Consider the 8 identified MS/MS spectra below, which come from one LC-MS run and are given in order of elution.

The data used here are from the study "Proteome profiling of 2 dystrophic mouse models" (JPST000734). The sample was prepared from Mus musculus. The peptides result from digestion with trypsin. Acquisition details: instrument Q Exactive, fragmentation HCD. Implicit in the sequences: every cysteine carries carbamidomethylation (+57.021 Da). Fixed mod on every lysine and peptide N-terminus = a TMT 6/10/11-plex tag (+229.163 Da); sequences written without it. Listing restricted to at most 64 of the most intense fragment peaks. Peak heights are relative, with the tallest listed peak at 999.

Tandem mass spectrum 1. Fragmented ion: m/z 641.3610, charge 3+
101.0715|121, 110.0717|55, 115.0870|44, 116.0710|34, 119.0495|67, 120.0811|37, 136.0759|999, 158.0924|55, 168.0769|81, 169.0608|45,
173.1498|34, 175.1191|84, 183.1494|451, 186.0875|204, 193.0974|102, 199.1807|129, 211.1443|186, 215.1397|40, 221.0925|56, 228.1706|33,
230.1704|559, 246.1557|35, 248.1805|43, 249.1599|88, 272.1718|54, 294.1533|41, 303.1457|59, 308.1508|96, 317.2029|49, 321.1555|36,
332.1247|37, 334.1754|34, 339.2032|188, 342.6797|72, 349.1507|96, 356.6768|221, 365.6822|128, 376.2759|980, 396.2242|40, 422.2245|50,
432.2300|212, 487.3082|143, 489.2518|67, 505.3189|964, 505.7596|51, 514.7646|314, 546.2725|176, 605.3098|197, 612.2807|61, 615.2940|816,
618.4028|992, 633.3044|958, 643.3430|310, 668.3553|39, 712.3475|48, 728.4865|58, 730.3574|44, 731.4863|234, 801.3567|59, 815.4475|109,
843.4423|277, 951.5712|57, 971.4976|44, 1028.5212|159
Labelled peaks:
376.2759,y1
505.3189,y2
618.4028,y3
731.4863,y4
951.5712,y6
317.2029,b1
432.2300,b2
489.2518,b3
546.2725,b4
633.3044,b5
730.3574,b6
843.4423,b7
971.4976,b8
1028.5212,b9
487.3082,y2-H2O
615.2940,b5-H2O
712.3475,b6-H2O
605.3098,a5
815.4475,a7
158.0924,int(QG-CO)
183.1494,int(PI-CO)
186.0875,int(QG)
193.0974,int(GY-CO)
211.1443,int(PI)
221.0925,int(GY)
334.1754,int(GYI)
339.2032,int(PIQ)
349.1507,int(QGY)
396.2242,int(PIQG)
101.0715,Q immonium
136.0759,Y immonium
230.1704,tag ion
Putative peptide: SDGGSPIQGYIIEK
Match probability: 0.99
Theoretical neutral mass: 1921.0562 Da

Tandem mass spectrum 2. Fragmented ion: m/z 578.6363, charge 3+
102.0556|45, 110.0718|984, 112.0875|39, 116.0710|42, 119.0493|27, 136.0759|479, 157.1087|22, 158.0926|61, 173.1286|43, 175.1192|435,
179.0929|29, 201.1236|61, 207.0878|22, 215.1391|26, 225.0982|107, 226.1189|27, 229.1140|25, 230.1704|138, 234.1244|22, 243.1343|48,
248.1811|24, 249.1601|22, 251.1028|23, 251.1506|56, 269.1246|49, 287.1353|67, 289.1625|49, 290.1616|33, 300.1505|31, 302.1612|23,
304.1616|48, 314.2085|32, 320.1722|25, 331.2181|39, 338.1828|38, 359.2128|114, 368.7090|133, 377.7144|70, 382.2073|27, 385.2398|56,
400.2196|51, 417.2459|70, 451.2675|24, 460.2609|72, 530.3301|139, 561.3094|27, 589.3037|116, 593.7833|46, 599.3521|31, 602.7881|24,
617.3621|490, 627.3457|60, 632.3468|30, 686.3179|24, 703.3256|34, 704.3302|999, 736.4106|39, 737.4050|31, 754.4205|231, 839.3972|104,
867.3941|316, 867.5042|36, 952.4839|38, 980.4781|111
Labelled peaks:
175.1192,y1
304.1616,y2
417.2459,y3
530.3301,y4
617.3621,y5
754.4205,y6
377.7144,y6++
867.5042,y7
359.2128,b1
460.2609,b2
589.3037,b3
704.3302,b4
867.3941,b5
980.4781,b6
602.7881,b8++
157.1087,y1-H2O
158.0926,y1-NH3
287.1353,y2-NH3
400.2196,y3-NH3
599.3521,y5-H2O
736.4106,y6-H2O
368.7090,y6-H2O++
686.3179,b4-H2O
593.7833,b8-H2O++
331.2181,a1
561.3094,a3
839.3972,a5
952.4839,a6
173.1286,int(SL-CO)
201.1236,int(SL)
207.0878,int(HS-H2O)
215.1391,int(LE-CO)
225.0982,int(HS)
243.1343,int(LE)
251.1506,int(LH)
314.2085,int(SLL)
320.1722,int(LHS-H2O)
338.1828,int(LHS)
451.2675,int(LHSL)
102.0556,E immonium
110.0718,H immonium
112.0875,R-NH3 immonium
136.0759,Y immonium
230.1704,tag ion
Putative peptide: ETEDYLHSLLER
Match probability: 0.99
Theoretical neutral mass: 1732.8835 Da

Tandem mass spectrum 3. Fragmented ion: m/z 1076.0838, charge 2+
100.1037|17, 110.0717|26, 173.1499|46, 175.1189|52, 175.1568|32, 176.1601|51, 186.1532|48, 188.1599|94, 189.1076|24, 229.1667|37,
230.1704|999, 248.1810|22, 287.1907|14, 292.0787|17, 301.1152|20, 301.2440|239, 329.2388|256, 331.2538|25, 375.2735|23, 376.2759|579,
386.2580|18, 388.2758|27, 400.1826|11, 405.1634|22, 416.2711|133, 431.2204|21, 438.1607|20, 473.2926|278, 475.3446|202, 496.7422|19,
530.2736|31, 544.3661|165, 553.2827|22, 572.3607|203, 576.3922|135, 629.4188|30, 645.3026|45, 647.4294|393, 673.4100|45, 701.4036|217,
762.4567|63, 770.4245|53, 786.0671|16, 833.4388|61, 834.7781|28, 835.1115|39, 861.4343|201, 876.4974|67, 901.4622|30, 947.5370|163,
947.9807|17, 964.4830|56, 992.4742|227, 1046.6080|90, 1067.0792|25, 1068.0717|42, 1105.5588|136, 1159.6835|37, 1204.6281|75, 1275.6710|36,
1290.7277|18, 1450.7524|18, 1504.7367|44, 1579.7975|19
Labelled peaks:
376.2759,y1
475.3446,y2
576.3922,y3
647.4294,y4
762.4567,y5
876.4974,y6
947.5370,y7
1046.6080,y8
1159.6835,y9
1290.7277,y10
1450.7524,y11
1579.7975,y12
329.2388,b1
416.2711,b2
473.2926,b3
572.3607,b4
701.4036,b5
861.4343,b6
992.4742,b7
1105.5588,b8
1204.6281,b9
1275.6710,b10
1504.7367,b12
629.4188,y4-H2O
301.2440,a1
388.2758,a2
544.3661,a4
673.4100,a5
833.4388,a6
964.4830,a7
1067.0792,prec-H2O++
292.0787,int(CM)
301.1152,int(AND)
400.1826,int(VAND)
405.1634,int(CMI)
230.1704,tag ion
Putative peptide: VSGVECMIVANDATVK
Match probability: 0.99
Theoretical neutral mass: 2150.1481 Da

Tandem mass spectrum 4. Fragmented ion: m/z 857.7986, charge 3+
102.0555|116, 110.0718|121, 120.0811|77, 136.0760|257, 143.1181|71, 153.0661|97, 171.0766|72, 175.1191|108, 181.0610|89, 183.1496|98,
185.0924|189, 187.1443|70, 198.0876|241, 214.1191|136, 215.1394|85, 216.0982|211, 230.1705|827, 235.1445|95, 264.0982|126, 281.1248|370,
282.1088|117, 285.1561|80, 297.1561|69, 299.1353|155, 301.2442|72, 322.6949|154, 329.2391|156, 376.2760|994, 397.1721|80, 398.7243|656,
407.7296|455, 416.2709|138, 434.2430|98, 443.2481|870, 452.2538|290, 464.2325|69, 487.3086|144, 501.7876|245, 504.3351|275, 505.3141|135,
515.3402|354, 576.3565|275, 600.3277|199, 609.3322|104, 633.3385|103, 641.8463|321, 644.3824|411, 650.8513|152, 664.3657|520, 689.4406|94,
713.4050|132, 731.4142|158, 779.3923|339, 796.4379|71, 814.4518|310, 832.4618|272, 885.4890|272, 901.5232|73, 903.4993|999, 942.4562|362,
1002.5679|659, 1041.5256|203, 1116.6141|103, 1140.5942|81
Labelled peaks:
376.2760,y1
504.3351,y2
664.3657,y3
779.3923,y4
942.4562,y5
1041.5256,y6
1140.5942,y7
329.2391,b1
416.2709,b2
515.3402,b3
644.3824,b4
731.4142,b5
832.4618,b6
903.4993,b7
1002.5679,b8
1116.6141,b9
487.3086,y2-NH3
713.4050,b5-H2O
814.4518,b6-H2O
885.4890,b7-H2O
301.2442,a1
187.1443,int(TL-CO)
198.0876,int(NT-H2O)
214.1191,int(VN)
215.1394,int(TL)
216.0982,int(NT)
285.1561,int(AVN)
102.0555,E immonium
136.0760,Y immonium
230.1705,tag ion
Putative peptide: VSVESTAVNTTLVVYDCQK
Match probability: 0.99
Theoretical neutral mass: 2570.3667 Da

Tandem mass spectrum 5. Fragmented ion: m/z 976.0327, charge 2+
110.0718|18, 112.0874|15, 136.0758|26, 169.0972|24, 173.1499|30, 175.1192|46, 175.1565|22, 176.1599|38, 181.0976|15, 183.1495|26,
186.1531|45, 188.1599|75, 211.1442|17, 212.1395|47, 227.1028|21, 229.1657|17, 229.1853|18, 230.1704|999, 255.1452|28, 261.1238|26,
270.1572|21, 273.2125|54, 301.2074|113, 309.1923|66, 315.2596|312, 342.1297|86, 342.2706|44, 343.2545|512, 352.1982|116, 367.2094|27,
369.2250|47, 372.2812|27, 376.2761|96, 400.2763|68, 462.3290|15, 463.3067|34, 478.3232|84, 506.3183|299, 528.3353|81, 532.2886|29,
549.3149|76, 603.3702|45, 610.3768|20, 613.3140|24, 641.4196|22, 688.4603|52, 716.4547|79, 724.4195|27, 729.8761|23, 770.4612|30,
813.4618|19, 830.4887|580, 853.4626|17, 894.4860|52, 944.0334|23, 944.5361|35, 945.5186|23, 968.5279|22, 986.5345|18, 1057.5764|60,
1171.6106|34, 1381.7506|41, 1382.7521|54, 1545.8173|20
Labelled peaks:
175.1192,y1
369.2250,y3
613.3140,y5
894.4860,y8
343.2545,b1
506.3183,b2
603.3702,b3
716.4547,b4
1057.5764,b7
255.1452,y2-NH3
352.1982,y3-NH3
549.3149,y5-CH4SO
830.4887,y8-CH4SO
945.5186,y9-CH4SO
1171.6106,y11-CH4SO
1381.7506,y13-CH4SO
315.2596,a1
478.3232,a2
688.4603,a4
944.0334,prec-CH4SO++
342.1297,int(PED)
112.0874,R-NH3 immonium
136.0758,Y immonium
230.1704,tag ion
944.5361,prec-CH4SO++ iso1
1382.7521,y13-CH4SO iso1
Putative peptide: IYPLPEDPAIPM(+15.99)PPR
Match probability: 0.99
Theoretical neutral mass: 1950.0488 Da

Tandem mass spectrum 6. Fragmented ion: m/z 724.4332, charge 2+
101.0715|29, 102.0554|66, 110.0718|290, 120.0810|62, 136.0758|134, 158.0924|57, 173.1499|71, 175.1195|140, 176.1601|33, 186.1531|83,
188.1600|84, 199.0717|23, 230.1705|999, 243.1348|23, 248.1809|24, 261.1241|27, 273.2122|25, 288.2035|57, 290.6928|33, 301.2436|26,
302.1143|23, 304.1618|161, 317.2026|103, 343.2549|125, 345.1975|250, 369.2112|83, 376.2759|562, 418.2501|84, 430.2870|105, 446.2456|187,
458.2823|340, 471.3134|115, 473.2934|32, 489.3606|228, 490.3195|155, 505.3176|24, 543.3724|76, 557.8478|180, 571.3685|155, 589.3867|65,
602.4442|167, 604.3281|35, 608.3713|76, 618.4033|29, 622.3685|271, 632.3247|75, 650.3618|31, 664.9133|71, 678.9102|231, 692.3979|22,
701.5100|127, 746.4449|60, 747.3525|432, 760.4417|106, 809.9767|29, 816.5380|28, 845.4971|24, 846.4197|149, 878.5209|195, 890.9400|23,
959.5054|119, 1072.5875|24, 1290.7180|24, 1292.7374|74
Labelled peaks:
376.2759,y1
489.3606,y2
602.4442,y3
701.5100,y4
816.5380,y5
317.2026,b1
446.2456,b2
632.3247,b3
747.3525,b4
846.4197,b5
959.5054,b6
1072.5875,b7
418.2501,a2
604.3281,a3
102.0554,E immonium
230.1705,tag ion
Putative peptide: SEWDVLLK
Match probability: 0.99
Theoretical neutral mass: 1446.8488 Da

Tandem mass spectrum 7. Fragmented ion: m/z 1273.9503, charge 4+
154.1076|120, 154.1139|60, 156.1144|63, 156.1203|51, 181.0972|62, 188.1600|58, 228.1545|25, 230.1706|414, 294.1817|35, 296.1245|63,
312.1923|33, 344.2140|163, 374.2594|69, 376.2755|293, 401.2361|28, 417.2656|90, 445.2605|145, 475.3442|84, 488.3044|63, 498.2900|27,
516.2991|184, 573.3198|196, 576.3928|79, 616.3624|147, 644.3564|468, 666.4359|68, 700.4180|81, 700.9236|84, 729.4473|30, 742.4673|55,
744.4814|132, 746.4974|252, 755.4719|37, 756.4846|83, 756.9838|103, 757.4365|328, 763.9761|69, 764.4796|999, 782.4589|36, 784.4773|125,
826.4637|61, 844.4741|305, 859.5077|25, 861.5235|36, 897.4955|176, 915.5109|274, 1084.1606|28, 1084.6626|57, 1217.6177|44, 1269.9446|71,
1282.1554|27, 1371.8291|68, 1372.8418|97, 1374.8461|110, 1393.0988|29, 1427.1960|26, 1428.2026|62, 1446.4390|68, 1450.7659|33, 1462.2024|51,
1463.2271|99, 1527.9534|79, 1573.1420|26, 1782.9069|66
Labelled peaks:
376.2755,y1
475.3442,y2
576.3928,y3
746.4974,y5
861.5235,y6
666.4359,y8++
1084.6626,y16++
344.2140,b1
445.2605,b2
516.2991,b3
573.3198,b4
644.3564,b5
757.4365,b6
844.4741,b7
915.5109,b8
1463.2271,b24++
756.4846,y10-H2O++
498.2900,b3-H2O
826.4637,b7-H2O
897.4955,b8-H2O
417.2656,a2
488.3044,a3
616.3624,a5
729.4473,a6
294.1817,int(PTI-H2O)
312.1923,int(PTI)
784.4773,int(PTIKD)
230.1706,tag ion
756.9838,y10-H2O++ iso1
Putative peptide: NTAGAISAPSESTGTIICKDEYEAPTIVLDPTIKDGLTVK
Match probability: 0.90
Theoretical neutral mass: 5091.7713 Da

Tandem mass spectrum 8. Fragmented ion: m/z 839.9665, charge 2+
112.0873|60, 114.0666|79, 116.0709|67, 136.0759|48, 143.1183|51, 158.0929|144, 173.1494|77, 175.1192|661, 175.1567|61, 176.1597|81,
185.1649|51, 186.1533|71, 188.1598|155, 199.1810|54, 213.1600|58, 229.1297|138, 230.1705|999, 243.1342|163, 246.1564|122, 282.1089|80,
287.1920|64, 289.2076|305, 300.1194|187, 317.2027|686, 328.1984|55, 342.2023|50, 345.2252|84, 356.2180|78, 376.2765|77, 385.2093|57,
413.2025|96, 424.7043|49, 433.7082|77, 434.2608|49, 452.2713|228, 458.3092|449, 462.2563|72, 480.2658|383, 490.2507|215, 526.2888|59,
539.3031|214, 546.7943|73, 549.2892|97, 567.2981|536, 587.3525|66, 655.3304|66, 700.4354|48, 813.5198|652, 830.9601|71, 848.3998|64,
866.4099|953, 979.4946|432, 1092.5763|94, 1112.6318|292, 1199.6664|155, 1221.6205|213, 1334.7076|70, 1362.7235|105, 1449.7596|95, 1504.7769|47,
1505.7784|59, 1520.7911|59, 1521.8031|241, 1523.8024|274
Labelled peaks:
175.1192,y1
246.1564,y2
345.2252,y3
458.3092,y4
587.3525,y5
700.4354,y6
813.5198,y7
1112.6318,y10
1199.6664,y11
1362.7235,y12
317.2027,b1
480.2658,b2
567.2981,b3
866.4099,b6
979.4946,b7
1092.5763,b8
1221.6205,b9
1334.7076,b10
158.0929,y1-NH3
229.1297,y2-NH3
328.1984,y3-NH3
462.2563,b2-H2O
549.2892,b3-H2O
848.3998,b6-H2O
289.2076,a1
452.2713,a2
539.3031,a3
830.9601,prec-H2O++
185.1649,int(LV-CO)
213.1600,int(LV)
243.1342,int(IE)
282.1089,int(PSD-H2O)
300.1194,int(PSD)
342.2023,int(DLI)
356.2180,int(LIE)
413.2025,int(PSDL)
526.2888,int(PSDLI)
655.3304,int(PSDLIE)
112.0873,R-NH3 immonium
136.0759,Y immonium
230.1705,tag ion
Putative peptide: SYSPSDLIELVAR
Match probability: 0.99
Theoretical neutral mass: 1677.9140 Da